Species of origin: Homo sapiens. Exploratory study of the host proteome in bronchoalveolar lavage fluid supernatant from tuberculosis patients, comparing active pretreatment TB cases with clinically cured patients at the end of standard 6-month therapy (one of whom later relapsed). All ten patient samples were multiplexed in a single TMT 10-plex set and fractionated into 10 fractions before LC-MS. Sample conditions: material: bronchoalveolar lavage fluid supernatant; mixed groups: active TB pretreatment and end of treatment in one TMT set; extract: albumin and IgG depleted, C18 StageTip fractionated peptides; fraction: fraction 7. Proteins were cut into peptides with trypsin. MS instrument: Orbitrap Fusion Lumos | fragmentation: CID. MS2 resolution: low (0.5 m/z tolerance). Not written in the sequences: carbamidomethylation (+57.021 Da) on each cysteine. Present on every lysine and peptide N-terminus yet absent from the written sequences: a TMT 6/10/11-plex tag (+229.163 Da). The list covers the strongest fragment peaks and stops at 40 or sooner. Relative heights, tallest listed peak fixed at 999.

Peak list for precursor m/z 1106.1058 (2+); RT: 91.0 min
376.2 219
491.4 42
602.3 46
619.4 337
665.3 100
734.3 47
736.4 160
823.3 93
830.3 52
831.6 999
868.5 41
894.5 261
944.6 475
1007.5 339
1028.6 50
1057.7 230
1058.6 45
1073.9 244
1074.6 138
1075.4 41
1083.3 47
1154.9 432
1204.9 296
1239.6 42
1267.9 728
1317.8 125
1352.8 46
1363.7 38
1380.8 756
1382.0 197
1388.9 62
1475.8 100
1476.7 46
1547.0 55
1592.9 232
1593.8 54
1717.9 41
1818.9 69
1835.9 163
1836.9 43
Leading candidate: YTGNASALFILPDQDK [confident]
Modifications: only the fixed ones; Theoretical neutral mass: 2210.1989 Da; Mass error: -0.8 ppm; Matched intensity: 91%; Backbone bonds with an ion: 13 of 15; Protein: Alpha-1-antichymotrypsin (SERPINA3, P01011); Organism: Homo sapiens
Annotation:
376.2 → y(1)+
491.4 → y(2)+
619.4 → y(3)+
734.3 → y(4)+
831.6 → y(5)+
944.6 → y(6)+
1057.7 → y(7)+
1204.9 → y(8)+
1317.8 → y(9)+
1388.9 → y(10)+
1475.8 → y(11)+
1547.0 → y(12)+
1717.9 → y(14)+
665.3 → b(4)+
736.4 → b(5)+
823.3 → b(6)+
894.5 → b(7)+
1007.5 → b(8)+
1154.9 → b(9)+
1267.9 → b(10)+
1380.8 → b(11)+
1592.9 → b(13)+
1835.9 → b(15)+
602.3 → y(3)-NH3+
1363.7 → b(11)-NH3+
1239.6 → a(10)+
1352.8 → a(11)+
1058.6 → y(7)+ isotope
1382.0 → b(11)+ isotope
1476.7 → y(11)+ isotope
1593.8 → b(13)+ isotope
1836.9 → b(15)+ isotope